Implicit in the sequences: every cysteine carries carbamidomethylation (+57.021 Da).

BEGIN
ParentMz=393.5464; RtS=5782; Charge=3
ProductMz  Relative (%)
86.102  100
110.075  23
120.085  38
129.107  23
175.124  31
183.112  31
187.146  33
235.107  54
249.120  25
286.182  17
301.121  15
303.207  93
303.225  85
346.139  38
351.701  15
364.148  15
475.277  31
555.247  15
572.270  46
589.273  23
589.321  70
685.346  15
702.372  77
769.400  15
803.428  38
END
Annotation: F immonium (120.09), y1 (175.12), y2-NH3 (286.18), y2 (303.21), internal DFT-H2O (346.14), y6++ (351.70), internal DFT (364.15), y4 (475.28), y5-NH3 (572.27), y5 (589.32), y6-NH3 (685.35), y6 (702.37), y7 (803.43)
Candidate peptides:
  LDFTINGDKR | 99%
Modified residues: none | Formula: C51H83N15O17 | Theoretical neutral mass: 1177.6091 Da | Precursor error: +7.0 ppm | Explained intensity: 54% | Order taken from the database: L1-F3, G7-D8

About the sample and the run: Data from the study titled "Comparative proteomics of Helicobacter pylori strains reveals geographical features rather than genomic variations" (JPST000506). The sample: organism: Helicobacter pylori. Enzymatic digestion was performed using trypsin.